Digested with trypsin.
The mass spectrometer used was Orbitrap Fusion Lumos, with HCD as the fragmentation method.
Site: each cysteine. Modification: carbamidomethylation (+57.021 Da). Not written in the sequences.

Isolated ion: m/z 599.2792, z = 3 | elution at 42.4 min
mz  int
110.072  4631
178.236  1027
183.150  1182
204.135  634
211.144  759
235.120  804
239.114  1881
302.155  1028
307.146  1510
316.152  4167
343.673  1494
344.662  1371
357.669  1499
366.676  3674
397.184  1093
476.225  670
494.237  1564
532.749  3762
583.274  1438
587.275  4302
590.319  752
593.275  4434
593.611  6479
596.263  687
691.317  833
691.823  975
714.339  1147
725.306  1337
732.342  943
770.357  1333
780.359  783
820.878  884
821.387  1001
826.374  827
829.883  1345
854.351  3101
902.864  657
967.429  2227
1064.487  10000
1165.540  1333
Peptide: HTSAPHTPLEENFCR
Est. probability: 0.99
Mods: only the fixed ones
Calculated mass: 1794.8108 Da
Bond coverage: 10 of 14
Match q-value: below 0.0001
Observed mass: 1794.816 Da
Residues whose order the peaks leave open: S3-A4, N12-R15
Ion assignments: imm(H) at 110.07, internal-PL-CO at 183.15, internal-PL at 211.14, internal-PH at 235.12, b2 at 239.11, b6-H2O 2+ at 307.15, b6 2+ at 316.15, b7-H2O 2+ at 357.67, b7 2+ at 366.68, b4 at 397.18, b5-H2O at 476.23, b5 at 494.24, y8 2+ at 532.75, y9 2+ at 583.27, precursor-H2O 3+ at 593.28, precursor-NH3 3+ at 593.61, y4 at 596.26, y11-H2O 2+ at 691.32, y11-NH3 2+ at 691.82, b7-H2O at 714.34, y5 at 725.31, b7 at 732.34, y13-H2O 2+ at 770.36, y14-H2O 2+ at 820.88, y14-H2O 2+ 13C at 821.39, y14 2+ at 829.88, y6 at 854.35, y7 at 967.43, y8 at 1064.49, y9 at 1165.54